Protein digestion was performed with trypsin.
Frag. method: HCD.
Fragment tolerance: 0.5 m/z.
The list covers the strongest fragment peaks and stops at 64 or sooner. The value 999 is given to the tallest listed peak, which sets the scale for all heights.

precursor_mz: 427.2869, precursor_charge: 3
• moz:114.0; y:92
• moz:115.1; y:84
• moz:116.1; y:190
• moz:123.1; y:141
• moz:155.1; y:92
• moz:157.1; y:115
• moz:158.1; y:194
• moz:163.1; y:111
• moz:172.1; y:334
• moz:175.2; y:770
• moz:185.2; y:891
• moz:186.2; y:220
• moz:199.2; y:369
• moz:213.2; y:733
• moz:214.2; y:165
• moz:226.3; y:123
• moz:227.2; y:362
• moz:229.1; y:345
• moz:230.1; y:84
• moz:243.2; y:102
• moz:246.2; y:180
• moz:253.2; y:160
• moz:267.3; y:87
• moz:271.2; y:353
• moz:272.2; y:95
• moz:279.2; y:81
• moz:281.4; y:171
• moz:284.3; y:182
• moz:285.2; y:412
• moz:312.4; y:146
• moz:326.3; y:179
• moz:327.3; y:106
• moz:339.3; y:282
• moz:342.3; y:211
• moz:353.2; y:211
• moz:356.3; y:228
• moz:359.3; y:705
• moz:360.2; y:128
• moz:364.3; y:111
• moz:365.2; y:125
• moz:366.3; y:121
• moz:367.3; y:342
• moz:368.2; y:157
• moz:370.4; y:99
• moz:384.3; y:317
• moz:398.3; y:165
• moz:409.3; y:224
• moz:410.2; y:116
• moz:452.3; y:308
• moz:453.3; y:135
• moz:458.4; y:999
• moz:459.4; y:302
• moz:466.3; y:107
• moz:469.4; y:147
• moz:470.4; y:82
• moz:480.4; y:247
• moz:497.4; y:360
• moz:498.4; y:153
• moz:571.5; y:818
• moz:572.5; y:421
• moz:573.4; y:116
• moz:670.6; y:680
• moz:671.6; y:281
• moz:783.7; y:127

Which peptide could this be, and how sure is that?
1) LLGNVLVIVLAR [0.99]

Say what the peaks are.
{"y1": 175.2, "y2": 246.2, "y3": 359.3, "y4": 458.4, "y5": 571.5, "y6": 670.6, "y7": 783.7, "b2": 227.2, "b3": 284.3, "b4": 398.3, "b5": 497.4, "y1-H2O": 157.1, "y1-NH3": 158.1, "y3-NH3": 342.3, "b5-NH3": 480.4, "a2": 199.2, "a5": 469.4, "y3 13C": 360.2, "y4 13C": 459.4, "b5 13C": 498.4, "y6 13C": 671.6}

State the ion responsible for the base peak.
m/z 458.4: y4, the last 4 residues (VLAR), charge 1+.

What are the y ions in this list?
y1, y2, y3, y4, y5, y6 and y7.

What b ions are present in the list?
b2, b3, b4 and b5.